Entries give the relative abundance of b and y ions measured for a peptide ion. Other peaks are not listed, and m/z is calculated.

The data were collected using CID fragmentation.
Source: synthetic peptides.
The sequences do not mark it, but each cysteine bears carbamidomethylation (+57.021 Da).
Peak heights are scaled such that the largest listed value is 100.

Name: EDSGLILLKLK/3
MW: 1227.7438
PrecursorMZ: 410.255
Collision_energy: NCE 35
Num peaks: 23
130.602 1 y2(2+)
147.113 1 y1
194.650 2 y3(2+)
245.077 1 b2
251.192 3 y4(2+)
260.197 1 y2
307.734 1 y5(2+)
332.109 2 b3
364.276 100 y6(2+)
388.292 1 y3
420.818 14 y7(2+)
449.328 31 y8(2+)
485.284 5 b9(2+)
492.844 41 y9(2+)
501.376 2 y4
502.214 1 b5
550.358 1 y10(2+)
614.460 2 y5
615.298 1 b6
727.544 1 y6
728.383 1 b7
841.467 1 b8
969.562 1 b9

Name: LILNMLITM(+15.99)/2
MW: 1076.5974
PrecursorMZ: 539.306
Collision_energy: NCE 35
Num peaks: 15
166.053 14 y1
227.175 8 b2
267.101 96 y2
340.259 5 b3
380.185 96 y3
454.302 16 b4
493.269 100 y4
585.343 77 b5
624.310 17 y5
698.427 97 b6
738.352 16 y6
811.511 88 b7
851.437 12 y7
912.559 18 b8
964.521 1 y8

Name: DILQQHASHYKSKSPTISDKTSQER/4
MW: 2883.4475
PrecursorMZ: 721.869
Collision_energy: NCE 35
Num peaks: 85
229.118 7 b2
250.136 1 y6(3+)
260.130 1 y4(2+)
288.479 1 y7(3+)
304.162 2 y2
310.654 1 y5(2+)
317.489 1 y8(3+)
342.202 6 b3
344.174 1 b9(3+)
355.184 2 y9(3+)
368.193 1 b6(2+)
374.701 17 y6(2+)
388.867 1 y10(3+)
398.528 1 b10(3+)
421.218 2 y11(3+)
432.215 7 y7(2+)
432.220 7 y3
441.226 1 b11(3+)
447.227 1 b8(2+)
470.237 3 b12(3+)
470.261 3 b4
475.731 6 y8(2+)
515.757 11 b9(2+)
519.252 22 y4
521.937 2 y14(3+)
532.273 5 y9(2+)
541.946 1 b14(3+)
564.636 4 y15(3+)
574.297 2 b15(3+)
582.796 5 y10(2+)
597.289 11 b10(2+)
598.320 9 b5
618.990 18 y16(3+)
620.300 57 y5
631.323 26 y11(2+)
645.674 5 b17(3+)
661.336 27 b11(2+)
674.685 34 b18(3+)
674.839 34 y12(2+)
693.687 100 y18(3+)
704.852 16 b12(2+)
713.027 28 b19(3+)
735.378 7 b6
738.886 13 y13(2+)
748.395 22 y6
755.726 18 b20(3+)
763.052 67 y20(3+)
768.900 10 b13(2+)
782.402 61 y14(2+)
789.408 21 b21(3+)
806.416 62 b7
812.416 4 b14(2+)
818.419 4 b22(3+)
846.450 35 y15(2+)
860.942 4 b15(2+)
861.105 4 b23(3+)
863.422 11 y7
893.448 6 b8
904.119 8 b24(3+)
911.466 6 b16(2+)
923.814 2 y24(3+)
927.981 14 y16(2+)
950.454 26 y8
968.008 9 b17(2+)
996.511 5 y17(2+)
1011.524 9 b18(2+)
1030.506 7 b9
1040.027 7 y18(2+)
1063.538 4 y9
1069.037 26 b19(2+)
1075.545 8 y19(2+)
1133.085 1 b20(2+)
1164.585 2 y10
1183.609 1 b21(2+)
1193.570 6 b10
1208.104 1 y21(2+)
1261.638 7 y11
1321.665 1 b11
1328.676 1 y23(2+)
1348.670 5 y12
1355.675 1 b24(2+)
1408.697 1 b12
1476.765 1 y13
1536.792 1 b13
1563.797 1 y14

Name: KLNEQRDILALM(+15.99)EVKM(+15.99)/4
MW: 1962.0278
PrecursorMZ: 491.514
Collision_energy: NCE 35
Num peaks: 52
147.578 1 y2(2+)
166.053 4 y1
197.112 1 y3(2+)
242.186 1 b2
243.140 1 b4(2+)
257.149 1 b6(3+)
261.633 2 y4(2+)
294.148 9 y2
295.491 2 b7(3+)
307.169 1 b5(2+)
333.186 1 b8(3+)
335.151 38 y5(2+)
356.229 2 b3
385.219 1 b6(2+)
391.693 24 y6(2+)
393.217 21 y3
394.559 6 b10(3+)
427.212 5 y7(2+)
442.733 3 b7(2+)
450.909 2 y11(3+)
481.266 32 b12(3+)
485.272 1 b4
493.595 1 y12(3+)
499.275 6 b8(2+)
522.259 64 y4
536.609 1 y13(3+)
540.296 1 y9(2+)
555.817 14 b9(2+)
574.624 1 y14(3+)
600.001 5 b15(3+)
612.318 2 y15(3+)
613.330 3 b5
647.878 100 b11(2+)
669.295 40 y5
721.395 14 b12(2+)
769.432 2 b6
782.379 2 y6
785.917 13 b13(2+)
804.410 1 y13(2+)
835.451 17 b14(2+)
853.416 2 y7
861.432 1 y14(2+)
884.458 1 b7
899.498 1 b15(2+)
917.974 1 y15(2+)
966.500 1 y8
997.543 1 b8
1079.584 1 y9
1110.627 1 b9
1181.664 1 b10
1194.611 1 y10
1294.748 1 b11

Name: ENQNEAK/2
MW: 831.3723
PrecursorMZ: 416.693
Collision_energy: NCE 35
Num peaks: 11
147.113 24 y1
218.150 100 y2
231.121 10 y4(2+)
295.151 15 y5(2+)
347.193 31 y3
352.172 25 y6(2+)
372.151 25 b3
461.235 91 y4
589.294 32 y5
615.237 25 b5
686.274 6 b6

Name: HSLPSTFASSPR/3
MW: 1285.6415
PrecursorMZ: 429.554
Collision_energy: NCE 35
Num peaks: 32
175.119 3 y1
180.106 1 y3(2+)
218.121 1 b4(2+)
223.622 1 y4(2+)
225.098 1 b2
259.140 6 y5(2+)
261.637 1 b5(2+)
272.172 13 y2
312.161 2 b6(2+)
332.674 22 y6(2+)
338.182 3 b3
359.204 18 y3
383.198 6 y7(2+)
385.695 37 b7(2+)
421.214 100 b8(2+)
435.235 1 b4
446.236 67 y4
464.730 36 b9(2+)
475.241 2 y9(2+)
508.246 20 b10(2+)
517.273 42 y5
522.267 8 b5
531.783 1 y10(2+)
575.299 1 y11(2+)
623.315 26 b6
664.341 4 y6
765.389 1 y7
770.383 11 b7
841.420 1 b8
852.421 1 y8
949.474 1 y9
1015.484 1 b10